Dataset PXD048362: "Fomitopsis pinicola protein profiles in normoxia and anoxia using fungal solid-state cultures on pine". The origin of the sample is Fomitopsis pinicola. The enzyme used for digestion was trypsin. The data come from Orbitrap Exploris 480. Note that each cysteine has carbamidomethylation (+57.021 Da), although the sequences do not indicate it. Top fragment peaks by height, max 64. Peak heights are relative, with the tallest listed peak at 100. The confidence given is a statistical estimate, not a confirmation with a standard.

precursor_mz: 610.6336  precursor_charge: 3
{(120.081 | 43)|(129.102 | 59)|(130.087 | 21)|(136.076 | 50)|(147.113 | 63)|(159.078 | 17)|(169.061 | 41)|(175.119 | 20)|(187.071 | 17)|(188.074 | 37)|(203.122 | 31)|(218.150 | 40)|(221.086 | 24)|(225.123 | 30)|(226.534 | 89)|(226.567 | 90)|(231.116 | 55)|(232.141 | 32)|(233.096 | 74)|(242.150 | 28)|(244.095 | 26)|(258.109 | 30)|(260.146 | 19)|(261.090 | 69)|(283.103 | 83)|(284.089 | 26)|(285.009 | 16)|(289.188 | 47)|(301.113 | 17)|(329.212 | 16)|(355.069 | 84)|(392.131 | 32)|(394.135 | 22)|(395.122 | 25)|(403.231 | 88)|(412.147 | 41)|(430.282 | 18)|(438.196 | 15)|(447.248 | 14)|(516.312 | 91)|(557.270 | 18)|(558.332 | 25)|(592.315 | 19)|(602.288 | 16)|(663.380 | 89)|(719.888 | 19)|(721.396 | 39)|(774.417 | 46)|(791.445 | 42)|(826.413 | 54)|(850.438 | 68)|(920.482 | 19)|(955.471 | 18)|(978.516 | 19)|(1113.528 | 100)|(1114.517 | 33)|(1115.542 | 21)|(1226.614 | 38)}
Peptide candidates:
1) MEMVILGTEYAGEMKK (prob. 99%)
Modified residues: none
Formula: C79H132N18O25S3
Share of listed intensity explained: 28%
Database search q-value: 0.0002
Observed mass: 1828.879 Da
Stretches of unproven order: M1-E2, V4-I5, G7-T8, Y10-A11, G12-K15
Matched peaks: y1+ 147.113 | y5+ 592.315 | y7+ 826.413 | y8+ 955.471 | y10+ 1113.528 | y10++ 557.270 | y11+ 1226.614 | y13++ 719.888 | b2+ 261.090 | b3+ 392.131 | y1-H2O+ 129.102 | y1-NH3+ 130.087 | a2+ 233.096 | int. AGE 258.109 | immonium Y 136.076